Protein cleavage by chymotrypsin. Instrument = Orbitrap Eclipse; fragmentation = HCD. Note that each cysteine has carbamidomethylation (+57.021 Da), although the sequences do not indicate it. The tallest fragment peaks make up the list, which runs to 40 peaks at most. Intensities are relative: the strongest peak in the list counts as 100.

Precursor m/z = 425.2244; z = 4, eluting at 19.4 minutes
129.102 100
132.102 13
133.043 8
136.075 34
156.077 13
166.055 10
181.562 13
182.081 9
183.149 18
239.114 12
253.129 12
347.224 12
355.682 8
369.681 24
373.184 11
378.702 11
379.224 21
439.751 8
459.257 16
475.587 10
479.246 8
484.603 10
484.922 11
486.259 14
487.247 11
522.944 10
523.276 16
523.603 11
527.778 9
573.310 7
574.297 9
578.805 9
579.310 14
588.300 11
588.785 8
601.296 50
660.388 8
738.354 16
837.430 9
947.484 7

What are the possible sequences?
RSEIDHVKKQCANL
Chance of being right: 99%

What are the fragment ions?
601.296 b5, 369.681 b6^2, 738.354 b6, 486.259 b4, 132.102 y1, 373.184 b3, 484.922 b12^3, 837.430 b7, 133.043 immonium C(cam)

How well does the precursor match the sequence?
With a calculated m/z of 425.2242, the error comes to +0.4 ppm.

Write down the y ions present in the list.
y1.

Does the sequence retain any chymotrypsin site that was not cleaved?
None present.